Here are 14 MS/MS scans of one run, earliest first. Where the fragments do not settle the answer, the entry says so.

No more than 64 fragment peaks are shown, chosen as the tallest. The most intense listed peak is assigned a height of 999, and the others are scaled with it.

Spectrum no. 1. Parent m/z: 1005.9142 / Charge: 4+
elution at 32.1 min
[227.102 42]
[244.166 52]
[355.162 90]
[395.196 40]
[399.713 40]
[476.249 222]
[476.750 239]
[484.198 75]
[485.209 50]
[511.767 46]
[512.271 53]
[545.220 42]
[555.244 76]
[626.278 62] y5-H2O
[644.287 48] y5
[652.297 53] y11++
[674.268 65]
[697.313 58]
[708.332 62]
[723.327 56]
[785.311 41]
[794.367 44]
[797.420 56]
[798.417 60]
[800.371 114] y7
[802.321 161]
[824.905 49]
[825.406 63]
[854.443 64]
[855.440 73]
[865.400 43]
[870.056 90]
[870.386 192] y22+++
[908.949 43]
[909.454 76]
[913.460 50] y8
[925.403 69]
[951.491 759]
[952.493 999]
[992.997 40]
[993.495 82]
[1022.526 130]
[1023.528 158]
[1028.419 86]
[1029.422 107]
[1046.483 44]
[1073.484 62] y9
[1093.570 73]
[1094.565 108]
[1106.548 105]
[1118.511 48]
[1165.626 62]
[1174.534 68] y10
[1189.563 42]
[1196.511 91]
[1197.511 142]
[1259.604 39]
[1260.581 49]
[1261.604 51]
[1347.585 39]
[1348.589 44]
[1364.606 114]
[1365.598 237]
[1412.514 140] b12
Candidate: GIC[Carbamidomethyl]EC[Carbamidomethyl]GAC[Carbamidomethyl]KC[Carbamidomethyl]TDPKFQGPTC[Carbamidomethyl]ETC[Carbamidomethyl]Q[Deamidated]TC[Carbamidomethyl]LGVC[Carbamidomethyl]AEHK
Estimated confidence: 30%
Alternatives: GIC[Carbamidomethyl]EC[Carbamidomethyl]GAC[Carbamidomethyl]KC[Carbamidomethyl]TDPKFQGPTC[Carbamidomethyl]ETC[Carbamidomethyl]QTC[Carbamidomethyl]LGVC[Carbamidomethyl]AEHK picked at isotope +1 [15%]; GIC[Carbamidomethyl]EC[Carbamidomethyl]GAC[Carbamidomethyl]KC[Carbamidomethyl]TDPKFQ[Deamidated]GPTC[Carbamidomethyl]ETC[Carbamidomethyl]QTC[Carbamidomethyl]LGVC[Carbamidomethyl]AEHK [10%]

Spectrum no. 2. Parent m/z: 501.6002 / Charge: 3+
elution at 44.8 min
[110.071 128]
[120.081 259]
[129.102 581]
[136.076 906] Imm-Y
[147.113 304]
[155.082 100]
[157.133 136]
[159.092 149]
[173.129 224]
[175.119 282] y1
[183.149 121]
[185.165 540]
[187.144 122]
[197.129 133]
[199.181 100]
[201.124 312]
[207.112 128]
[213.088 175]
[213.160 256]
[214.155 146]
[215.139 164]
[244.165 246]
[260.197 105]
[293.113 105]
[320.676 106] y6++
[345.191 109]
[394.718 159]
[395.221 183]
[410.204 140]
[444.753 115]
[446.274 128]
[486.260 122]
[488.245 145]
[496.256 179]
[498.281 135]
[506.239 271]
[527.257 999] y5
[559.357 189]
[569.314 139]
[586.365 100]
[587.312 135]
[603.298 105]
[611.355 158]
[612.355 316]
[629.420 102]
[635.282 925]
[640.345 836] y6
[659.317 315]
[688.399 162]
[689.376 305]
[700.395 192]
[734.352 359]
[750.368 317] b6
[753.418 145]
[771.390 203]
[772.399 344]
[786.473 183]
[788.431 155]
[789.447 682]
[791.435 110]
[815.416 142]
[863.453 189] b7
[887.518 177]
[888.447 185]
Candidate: TKEVYELLDT[Dehydrated]PGR
Estimated confidence: 20%
Alternatives: TKEVYELLD[Dehydrated]TPGR [10%]
Localization is not certain.

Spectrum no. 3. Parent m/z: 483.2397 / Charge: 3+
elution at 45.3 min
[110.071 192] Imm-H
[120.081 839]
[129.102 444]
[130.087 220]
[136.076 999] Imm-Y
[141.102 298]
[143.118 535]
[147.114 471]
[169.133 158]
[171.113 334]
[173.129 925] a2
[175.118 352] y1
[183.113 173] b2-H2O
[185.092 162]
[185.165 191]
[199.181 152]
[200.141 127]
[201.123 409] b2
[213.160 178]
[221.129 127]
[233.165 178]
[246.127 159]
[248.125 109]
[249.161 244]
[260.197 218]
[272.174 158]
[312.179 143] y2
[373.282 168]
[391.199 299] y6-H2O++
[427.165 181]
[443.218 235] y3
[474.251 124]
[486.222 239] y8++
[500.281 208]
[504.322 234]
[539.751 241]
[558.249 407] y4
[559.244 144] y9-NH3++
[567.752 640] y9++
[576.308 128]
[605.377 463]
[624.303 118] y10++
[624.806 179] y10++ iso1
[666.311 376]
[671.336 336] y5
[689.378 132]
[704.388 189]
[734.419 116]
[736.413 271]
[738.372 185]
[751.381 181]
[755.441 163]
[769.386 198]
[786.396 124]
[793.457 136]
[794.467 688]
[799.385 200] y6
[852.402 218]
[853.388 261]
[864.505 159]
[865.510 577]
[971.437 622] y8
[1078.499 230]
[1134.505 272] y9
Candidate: LSLYGDQLDMHR
Estimated confidence: 99%
Formula: C62H98N18O20S | Source protein: Isochorismatase domain-containing protein 1 (Isoc1, Q91V64) | Protein positions: 54-65 | Order taken from the database: L1-S2, G5-D6

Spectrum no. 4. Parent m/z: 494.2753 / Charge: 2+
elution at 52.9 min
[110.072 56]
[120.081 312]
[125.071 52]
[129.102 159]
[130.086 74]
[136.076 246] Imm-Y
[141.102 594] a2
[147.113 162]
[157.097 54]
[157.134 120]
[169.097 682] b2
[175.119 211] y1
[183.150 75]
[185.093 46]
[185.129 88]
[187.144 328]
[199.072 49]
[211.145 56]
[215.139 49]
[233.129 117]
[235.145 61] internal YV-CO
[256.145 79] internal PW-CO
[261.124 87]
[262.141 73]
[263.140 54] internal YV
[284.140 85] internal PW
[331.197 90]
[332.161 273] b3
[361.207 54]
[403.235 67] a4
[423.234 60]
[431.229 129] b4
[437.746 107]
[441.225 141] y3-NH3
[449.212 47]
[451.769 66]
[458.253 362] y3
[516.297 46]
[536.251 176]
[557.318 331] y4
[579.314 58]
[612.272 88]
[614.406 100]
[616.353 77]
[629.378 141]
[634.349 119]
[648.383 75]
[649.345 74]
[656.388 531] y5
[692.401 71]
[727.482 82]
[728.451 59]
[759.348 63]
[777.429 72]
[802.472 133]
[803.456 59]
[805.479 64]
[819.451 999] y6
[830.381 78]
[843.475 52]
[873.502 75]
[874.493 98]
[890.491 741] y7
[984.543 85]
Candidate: PAYVVPWR
Estimated confidence: 99%
Formula: C49H70N12O10 | Source protein: Beta-1,4-glucuronyltransferase 1 (B4gat1, Q8BWP8) | Protein positions: 315-322 | Order taken from the database: P6-W7

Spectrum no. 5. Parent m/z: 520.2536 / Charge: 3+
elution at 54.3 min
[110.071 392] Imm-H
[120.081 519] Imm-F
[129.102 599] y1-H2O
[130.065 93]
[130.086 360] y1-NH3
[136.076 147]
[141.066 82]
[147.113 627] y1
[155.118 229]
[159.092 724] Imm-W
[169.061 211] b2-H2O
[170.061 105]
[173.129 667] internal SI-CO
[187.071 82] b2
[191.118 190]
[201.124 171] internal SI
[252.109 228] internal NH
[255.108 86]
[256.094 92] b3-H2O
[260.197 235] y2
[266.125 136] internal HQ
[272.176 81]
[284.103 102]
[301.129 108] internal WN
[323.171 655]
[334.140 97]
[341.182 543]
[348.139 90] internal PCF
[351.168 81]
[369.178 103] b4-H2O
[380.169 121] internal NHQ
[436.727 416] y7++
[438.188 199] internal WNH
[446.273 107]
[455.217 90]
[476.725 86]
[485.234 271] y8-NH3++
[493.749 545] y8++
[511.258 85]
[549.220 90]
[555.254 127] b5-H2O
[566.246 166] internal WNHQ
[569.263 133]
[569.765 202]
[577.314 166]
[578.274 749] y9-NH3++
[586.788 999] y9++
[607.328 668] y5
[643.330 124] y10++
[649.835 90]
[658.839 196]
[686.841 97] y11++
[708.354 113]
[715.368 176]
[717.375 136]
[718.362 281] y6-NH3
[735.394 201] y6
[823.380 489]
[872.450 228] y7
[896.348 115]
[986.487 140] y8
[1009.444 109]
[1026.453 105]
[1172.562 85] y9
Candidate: EGSIWNHQPCFLK
Estimated confidence: 99%
Formula: C71H103N19O19S | Source protein: Vesicular integral-membrane protein VIP36 (Lman2, Q9DBH5) | Protein positions: 100-112 | Order taken from the database: E1-G2, P9-F11

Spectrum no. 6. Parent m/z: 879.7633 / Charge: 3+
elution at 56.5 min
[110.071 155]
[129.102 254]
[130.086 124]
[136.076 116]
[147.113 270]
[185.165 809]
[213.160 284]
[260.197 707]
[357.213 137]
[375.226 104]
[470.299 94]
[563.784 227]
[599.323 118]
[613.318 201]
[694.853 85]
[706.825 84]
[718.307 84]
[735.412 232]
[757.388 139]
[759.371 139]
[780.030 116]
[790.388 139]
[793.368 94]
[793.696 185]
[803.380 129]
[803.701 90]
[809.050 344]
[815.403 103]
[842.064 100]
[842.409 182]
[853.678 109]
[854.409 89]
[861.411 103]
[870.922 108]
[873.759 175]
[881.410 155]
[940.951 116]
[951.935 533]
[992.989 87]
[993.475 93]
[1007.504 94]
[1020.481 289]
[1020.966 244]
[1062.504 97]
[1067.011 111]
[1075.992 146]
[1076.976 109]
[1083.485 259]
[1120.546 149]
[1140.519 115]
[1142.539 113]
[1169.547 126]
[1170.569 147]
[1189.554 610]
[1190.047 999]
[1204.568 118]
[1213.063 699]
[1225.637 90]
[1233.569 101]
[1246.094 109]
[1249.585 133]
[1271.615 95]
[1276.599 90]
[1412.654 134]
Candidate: not identified

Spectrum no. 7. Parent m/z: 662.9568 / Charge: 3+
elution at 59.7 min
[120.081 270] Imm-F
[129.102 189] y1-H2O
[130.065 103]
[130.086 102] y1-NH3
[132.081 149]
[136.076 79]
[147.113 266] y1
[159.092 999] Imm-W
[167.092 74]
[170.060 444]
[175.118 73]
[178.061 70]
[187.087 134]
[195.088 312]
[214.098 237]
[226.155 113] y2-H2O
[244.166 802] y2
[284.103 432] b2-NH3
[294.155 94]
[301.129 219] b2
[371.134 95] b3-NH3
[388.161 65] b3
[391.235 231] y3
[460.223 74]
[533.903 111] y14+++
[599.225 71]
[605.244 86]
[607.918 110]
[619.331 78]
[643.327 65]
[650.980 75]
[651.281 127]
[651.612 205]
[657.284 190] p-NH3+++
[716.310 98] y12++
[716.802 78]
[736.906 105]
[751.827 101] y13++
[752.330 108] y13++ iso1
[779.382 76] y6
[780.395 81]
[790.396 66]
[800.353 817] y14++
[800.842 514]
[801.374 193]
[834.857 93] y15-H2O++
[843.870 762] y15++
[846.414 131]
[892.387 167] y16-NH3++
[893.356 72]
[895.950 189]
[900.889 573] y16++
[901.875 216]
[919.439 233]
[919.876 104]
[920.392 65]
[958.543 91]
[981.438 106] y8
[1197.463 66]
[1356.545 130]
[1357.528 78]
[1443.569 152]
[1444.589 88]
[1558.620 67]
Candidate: WNSPAEEGLSDC[Carbamidomethyl]EVFPK and a sodium ion in place of a proton (+21.982 Da), position not fixed by the fragments
Estimated confidence: 90%
Source protein: Heat shock 70 kDa protein 4 (Hspa4, Q61316) | Protein positions: 406-422

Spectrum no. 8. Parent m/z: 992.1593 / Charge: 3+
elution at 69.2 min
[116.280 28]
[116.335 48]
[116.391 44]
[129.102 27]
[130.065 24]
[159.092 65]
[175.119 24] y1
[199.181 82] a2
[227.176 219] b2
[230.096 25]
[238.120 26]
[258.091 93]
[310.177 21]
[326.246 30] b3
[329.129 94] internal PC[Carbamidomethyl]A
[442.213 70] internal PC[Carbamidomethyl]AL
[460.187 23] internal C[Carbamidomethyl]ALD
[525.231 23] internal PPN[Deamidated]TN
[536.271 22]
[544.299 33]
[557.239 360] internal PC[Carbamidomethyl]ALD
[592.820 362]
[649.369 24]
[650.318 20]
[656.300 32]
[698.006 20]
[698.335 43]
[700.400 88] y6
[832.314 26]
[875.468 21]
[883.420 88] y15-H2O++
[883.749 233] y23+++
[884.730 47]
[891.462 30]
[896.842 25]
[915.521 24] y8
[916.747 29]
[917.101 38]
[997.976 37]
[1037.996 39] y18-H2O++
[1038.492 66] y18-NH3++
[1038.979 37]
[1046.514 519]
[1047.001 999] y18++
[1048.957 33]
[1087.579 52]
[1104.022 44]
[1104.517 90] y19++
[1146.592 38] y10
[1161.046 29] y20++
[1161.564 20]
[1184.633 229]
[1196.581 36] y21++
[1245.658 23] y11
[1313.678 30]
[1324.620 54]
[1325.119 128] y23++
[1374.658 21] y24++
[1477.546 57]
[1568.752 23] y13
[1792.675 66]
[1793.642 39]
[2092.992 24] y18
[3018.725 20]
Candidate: LLVPC[Carbamidomethyl]ALDPPN[Deamidated]TNC[Carbamidomethyl]YVC[Carbamidomethyl]ASKPEVTVR
Estimated confidence: 30%
Alternatives: LLVPC[Carbamidomethyl]ALDPPNTN[Deamidated]C[Carbamidomethyl]YVC[Carbamidomethyl]ASKPEVTVR [30%]
Localization is not certain.

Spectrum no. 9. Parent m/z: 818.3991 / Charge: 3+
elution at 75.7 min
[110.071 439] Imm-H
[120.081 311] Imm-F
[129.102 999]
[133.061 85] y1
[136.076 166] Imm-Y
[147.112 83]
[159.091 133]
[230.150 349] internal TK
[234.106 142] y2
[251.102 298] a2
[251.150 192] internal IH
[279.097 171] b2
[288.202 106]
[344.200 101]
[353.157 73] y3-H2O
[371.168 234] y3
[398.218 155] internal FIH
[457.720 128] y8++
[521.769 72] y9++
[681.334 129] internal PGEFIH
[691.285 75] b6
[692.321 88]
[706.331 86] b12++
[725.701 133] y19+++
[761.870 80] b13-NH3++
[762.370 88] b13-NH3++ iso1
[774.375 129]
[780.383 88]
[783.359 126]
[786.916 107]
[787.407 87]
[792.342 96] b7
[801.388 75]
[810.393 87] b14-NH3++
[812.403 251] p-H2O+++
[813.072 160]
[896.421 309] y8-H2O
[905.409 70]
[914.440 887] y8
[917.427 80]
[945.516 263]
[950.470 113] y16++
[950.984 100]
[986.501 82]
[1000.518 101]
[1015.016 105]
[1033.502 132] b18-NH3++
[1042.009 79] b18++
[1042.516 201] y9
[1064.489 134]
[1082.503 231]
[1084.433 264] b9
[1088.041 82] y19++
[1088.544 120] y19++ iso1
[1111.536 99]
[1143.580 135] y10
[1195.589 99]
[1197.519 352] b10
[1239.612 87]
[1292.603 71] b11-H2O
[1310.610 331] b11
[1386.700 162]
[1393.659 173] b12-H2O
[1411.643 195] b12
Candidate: DYFGAHTYELLTKPGEFIHTN
Estimated confidence: 99%
Formula: C114H161N27O34 | Source protein: 6-phosphogluconate dehydrogenase, decarboxylating (Pgd, Q9DCD0) | Protein positions: 448-468 | Order taken from the database: D1-Y2, F3-A5, Y8-E9, P14-I18

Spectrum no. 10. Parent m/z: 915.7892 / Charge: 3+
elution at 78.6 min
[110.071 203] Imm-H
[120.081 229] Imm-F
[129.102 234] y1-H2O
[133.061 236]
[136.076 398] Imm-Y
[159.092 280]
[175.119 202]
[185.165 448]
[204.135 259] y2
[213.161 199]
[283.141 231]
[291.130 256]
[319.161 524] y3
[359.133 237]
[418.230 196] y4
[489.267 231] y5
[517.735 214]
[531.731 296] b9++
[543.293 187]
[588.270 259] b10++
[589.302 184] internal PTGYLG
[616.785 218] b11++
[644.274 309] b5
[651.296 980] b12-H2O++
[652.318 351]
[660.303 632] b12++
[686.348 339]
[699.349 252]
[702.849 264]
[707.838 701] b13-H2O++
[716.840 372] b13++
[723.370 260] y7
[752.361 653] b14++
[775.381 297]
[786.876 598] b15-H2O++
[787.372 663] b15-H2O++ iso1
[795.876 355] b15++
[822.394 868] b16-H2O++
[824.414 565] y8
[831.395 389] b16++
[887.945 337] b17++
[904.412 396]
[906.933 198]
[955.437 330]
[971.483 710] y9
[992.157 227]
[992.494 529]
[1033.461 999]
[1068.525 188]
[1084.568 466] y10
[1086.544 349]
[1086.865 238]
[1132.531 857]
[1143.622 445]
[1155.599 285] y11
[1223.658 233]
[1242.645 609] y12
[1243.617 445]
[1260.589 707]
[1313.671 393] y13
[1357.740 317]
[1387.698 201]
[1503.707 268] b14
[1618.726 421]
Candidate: MTHHHPTGYLGSLASALFTAYAVN[Deamidated]GK
Estimated confidence: 99%
Formula: C124H185N33O36S | Source protein: ADP-ribosylhydrolase ARH1 (Adprh, P54923) | Protein positions: 166-191 | Order taken from the database: M1-H5, P6-Y9, A20-Y21, G25-K26

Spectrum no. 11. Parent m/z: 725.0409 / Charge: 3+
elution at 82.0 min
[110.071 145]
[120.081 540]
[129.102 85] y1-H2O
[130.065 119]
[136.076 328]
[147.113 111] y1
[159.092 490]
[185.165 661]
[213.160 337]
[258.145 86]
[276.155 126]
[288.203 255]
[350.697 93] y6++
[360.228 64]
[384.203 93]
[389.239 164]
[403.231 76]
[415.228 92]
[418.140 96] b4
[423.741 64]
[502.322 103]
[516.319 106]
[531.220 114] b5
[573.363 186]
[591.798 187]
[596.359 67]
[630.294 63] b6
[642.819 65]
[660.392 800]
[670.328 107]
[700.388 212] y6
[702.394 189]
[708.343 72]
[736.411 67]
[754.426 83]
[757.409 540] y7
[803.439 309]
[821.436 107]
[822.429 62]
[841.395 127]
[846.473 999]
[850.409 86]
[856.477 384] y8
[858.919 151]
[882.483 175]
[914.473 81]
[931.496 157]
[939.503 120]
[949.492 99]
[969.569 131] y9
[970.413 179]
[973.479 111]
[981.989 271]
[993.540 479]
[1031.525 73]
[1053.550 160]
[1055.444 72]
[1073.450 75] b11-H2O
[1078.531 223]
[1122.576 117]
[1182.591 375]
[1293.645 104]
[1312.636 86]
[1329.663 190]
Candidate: GC[Carbamidomethyl]EAIVDTGTSLLVGPVEEVK
Estimated confidence: 85%
Alternatives: GC[Carbamidomethyl]EAIVDTGTSLLVGPVEVEK [5%]
The order of two neighbouring residues is in doubt.
Formula: C93H157N23O34S | Order taken from the database: G1-A4, D7-L12, P16-V20

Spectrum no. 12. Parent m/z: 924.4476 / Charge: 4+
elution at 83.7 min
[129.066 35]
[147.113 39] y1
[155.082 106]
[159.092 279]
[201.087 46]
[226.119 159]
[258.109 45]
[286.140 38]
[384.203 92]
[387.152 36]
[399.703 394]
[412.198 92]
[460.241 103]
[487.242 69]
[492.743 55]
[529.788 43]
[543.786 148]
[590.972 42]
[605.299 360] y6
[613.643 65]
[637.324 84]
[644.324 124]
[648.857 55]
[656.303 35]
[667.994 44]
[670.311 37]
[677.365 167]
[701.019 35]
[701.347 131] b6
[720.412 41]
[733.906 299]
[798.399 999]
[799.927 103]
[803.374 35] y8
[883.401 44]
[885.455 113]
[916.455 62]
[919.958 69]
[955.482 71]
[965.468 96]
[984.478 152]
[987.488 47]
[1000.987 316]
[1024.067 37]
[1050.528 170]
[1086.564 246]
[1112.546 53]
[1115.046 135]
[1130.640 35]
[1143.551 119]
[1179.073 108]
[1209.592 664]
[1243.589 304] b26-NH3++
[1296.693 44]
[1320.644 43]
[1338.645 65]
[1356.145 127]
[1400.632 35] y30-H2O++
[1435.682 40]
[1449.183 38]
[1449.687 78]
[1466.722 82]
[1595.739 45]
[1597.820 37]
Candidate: LEKSDQSSTEDSGKPTGGNSGKPTGGDSGKPTEAGSNK picked at isotope +2
Estimated confidence: 30%

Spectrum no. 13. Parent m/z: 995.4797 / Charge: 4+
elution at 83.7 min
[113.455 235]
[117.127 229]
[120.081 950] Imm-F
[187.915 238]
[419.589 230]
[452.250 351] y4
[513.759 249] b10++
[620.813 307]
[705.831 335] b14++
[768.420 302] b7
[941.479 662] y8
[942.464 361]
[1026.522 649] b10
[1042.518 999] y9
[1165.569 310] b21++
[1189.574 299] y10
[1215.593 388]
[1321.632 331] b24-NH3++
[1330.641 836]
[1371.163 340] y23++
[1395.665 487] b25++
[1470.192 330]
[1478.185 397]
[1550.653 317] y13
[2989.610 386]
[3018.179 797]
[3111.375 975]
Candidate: KKPDLADGSNPDGDLLQEHWLVN[Deamidated]DMFTFENVGFTK
Estimated confidence: 70%

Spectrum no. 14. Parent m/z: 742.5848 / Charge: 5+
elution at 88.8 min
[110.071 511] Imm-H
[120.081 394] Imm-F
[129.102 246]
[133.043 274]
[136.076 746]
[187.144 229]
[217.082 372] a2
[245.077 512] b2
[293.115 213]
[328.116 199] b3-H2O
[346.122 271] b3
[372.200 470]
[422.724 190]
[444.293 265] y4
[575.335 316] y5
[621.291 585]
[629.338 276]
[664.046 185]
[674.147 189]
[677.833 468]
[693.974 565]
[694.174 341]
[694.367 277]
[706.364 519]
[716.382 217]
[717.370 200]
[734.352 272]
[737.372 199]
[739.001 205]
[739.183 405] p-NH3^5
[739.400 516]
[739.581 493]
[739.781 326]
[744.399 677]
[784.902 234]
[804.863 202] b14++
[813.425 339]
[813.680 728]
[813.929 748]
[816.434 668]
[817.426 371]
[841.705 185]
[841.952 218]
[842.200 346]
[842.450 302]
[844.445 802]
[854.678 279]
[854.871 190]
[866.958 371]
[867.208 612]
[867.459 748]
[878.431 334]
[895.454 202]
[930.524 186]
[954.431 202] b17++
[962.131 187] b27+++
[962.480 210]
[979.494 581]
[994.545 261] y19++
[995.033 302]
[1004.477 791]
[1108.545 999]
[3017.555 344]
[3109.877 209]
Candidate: N[Deamidated]ETLDATHLAEFHQIEGVIADHGLTLGHLMGVLR
Estimated confidence: 60%

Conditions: The sample was obtained from Mus musculus. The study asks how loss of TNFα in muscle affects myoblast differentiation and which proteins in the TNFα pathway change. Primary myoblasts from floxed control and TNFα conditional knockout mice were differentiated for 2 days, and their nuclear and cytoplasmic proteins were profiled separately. The sample: material: primary myoblasts; genotype: floxed control (Tnf flox); time: 2 days differentiation; extract: cytoplasmic protein fraction. The enzyme used for digestion was trypsin. MS2 spectra: HCD, acquired on Orbitrap Exploris 480.